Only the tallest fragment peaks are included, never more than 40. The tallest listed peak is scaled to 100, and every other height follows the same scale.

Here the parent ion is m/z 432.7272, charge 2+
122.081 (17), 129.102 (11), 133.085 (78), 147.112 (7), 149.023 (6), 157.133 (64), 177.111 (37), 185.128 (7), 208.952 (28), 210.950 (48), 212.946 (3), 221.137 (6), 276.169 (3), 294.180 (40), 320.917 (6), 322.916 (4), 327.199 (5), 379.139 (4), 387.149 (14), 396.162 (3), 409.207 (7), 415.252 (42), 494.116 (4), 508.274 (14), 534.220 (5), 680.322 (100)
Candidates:
* AIGDVDFK: 0.99
Modified residues: none
Monoisotopic mass: 863.4389 Da
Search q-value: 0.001
From protein: Protein phosphatase 2C (SS50377_10421, V6M715)
Location: 250-257
Organism: Spironucleus salmonicida
Residues the ladder does not order: A1-I2, G3-D4
Peak labels: {"y(1)-H2O": 129.102, "y(1)": 147.112, "a(2)": 157.133, "b(2)": 185.128, "y(2)-H2O": 276.169, "y(2)": 294.180, "internal GDVD": 387.149, "y(3)": 409.207, "y(4)": 508.274, "y(6)": 680.322}

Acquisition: The material is from Spironucleus salmonicida. Conditions of this sample: extract: native anti-HA co-immunoprecipitation eluate. The peptides come from proteins digested with trypsin. Spectra from Orbitrap Fusion Lumos.